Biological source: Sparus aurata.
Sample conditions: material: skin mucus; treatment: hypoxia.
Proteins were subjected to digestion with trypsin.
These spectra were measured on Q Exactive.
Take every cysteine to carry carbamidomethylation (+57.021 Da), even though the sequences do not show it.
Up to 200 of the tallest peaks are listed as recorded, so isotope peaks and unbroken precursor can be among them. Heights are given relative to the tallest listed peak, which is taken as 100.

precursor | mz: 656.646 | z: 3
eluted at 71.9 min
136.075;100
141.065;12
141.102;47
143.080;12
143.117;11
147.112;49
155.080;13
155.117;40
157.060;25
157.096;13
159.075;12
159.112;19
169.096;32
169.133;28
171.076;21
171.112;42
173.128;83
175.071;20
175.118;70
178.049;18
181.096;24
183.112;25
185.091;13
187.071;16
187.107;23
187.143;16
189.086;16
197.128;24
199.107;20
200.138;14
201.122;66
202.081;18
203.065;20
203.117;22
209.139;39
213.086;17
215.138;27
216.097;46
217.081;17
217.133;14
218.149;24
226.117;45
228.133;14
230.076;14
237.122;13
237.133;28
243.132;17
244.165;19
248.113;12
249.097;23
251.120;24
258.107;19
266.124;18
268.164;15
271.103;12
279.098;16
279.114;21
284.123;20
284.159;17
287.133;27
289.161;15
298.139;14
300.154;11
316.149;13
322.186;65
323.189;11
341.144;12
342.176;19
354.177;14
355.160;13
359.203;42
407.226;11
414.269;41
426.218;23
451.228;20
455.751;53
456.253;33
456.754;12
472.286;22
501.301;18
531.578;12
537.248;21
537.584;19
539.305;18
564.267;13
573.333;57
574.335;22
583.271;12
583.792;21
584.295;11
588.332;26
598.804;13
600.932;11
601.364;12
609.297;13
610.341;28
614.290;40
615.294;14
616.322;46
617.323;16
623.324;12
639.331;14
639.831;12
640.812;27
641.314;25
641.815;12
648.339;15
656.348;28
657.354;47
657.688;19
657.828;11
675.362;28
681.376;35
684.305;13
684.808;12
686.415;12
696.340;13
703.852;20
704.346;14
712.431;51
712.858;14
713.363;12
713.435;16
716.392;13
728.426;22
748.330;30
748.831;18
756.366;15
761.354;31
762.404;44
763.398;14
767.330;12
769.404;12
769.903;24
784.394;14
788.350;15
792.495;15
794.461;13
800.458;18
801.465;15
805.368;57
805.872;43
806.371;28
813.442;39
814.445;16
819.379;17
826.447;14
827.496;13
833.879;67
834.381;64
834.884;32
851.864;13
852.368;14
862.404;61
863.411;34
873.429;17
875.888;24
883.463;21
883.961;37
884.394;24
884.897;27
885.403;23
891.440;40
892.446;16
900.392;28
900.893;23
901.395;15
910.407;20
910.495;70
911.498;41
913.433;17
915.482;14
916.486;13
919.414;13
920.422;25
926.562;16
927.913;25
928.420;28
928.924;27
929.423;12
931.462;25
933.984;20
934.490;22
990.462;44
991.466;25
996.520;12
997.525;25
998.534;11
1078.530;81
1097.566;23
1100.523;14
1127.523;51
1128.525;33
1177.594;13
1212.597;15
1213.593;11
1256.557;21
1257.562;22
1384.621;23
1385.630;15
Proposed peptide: LSTGPQQEHQTFYEFR (confidence 0.99)
Chemical formula: C88H126N24O28 | Calculated monoisotopic mass: 1966.9173 Da | Bond coverage: 14 of 15 | Protein: Nipsnap homolog 3A (C. elegans) (NIPSNAP3B, A0A671TW62) | Position in protein: 28-43 | Protein's organism: Sparus aurata | Measured neutral mass: 1966.916 Da | Residues the ladder does not order: P5-Q6
Interpreted peaks:
y1 175.12
y2 322.19
y3 451.23
y3 2+ 226.12
y4 614.29
y5 761.35
y6 862.40
y7 990.46
y8 1127.52
y8 2+ 564.27
y9 1256.56
y10 1384.62
y12 2+ 805.37
y13 2+ 833.88
y14 2+ 884.39
y15 2+ 927.91
b2 201.12
y10-NH3 2+ 684.31
y11-NH3 2+ 748.33
y14-NH3 2+ 875.89
y15-NH3 2+ 919.41
b2-H2O 183.11
b3-H2O 284.16
a2 173.13
internal PQQ 354.18
imm. Y 136.08
y2 13C 323.19
y4 13C 615.29
y10-NH3 2+ 13C 684.81
y11-NH3 2+ 13C 748.83
y12 2+ 13C 805.87
y12 2+ 13C2 806.37
y13 2+ 13C 834.38
y13 2+ 13C2 834.88
y6 13C 863.41
y14 2+ 13C 884.90
y14 2+ 13C2 885.40
y15 2+ 13C 928.42
y15 2+ 13C2 928.92
y15 2+ 13C3 929.42
y7 13C 991.47
y8 13C 1128.53
y9 13C 1257.56
y10 13C 1385.63